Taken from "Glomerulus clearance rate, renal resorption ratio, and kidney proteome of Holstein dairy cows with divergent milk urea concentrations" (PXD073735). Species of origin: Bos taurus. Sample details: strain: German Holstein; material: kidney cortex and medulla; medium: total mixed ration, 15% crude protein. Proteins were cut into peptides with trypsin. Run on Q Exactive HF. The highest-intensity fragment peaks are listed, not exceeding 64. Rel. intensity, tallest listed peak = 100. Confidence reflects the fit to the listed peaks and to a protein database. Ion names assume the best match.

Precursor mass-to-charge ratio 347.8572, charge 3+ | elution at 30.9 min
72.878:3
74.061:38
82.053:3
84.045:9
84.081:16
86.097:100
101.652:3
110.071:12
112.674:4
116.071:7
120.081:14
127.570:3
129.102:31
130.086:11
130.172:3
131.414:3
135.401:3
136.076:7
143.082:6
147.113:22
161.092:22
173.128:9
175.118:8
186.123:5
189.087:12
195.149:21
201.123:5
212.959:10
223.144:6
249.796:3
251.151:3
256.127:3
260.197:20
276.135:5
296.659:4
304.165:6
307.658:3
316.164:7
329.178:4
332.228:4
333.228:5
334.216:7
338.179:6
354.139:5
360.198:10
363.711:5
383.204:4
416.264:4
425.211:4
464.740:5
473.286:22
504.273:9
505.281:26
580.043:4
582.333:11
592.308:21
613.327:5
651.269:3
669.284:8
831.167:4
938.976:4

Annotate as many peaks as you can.
74.061 y1^2+, 84.081 imm. K-NH3, 86.097 imm. L/I, 110.071 imm. H, 129.102 y1-H2O, 130.086 y1-NH3, 147.113 y1, 173.128 a2, 201.123 b2, 260.197 y2, 354.139 int. HTD, 363.711 y6^2+, 464.740 y8^2+, 613.327 y5

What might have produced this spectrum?
LSDLHTDLK
Reliability: 0.99
Alternative assignments: n/a

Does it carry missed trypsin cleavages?
No missed cleavages.

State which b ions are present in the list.
b2.

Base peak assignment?
That's imm. L/I at m/z 86.097, in other words the immonium ion of leucine or isoleucine.

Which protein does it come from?
LDL receptor related protein associated protein 1 (LRPAP1, A0A3Q1MD85), residues 80 to 88.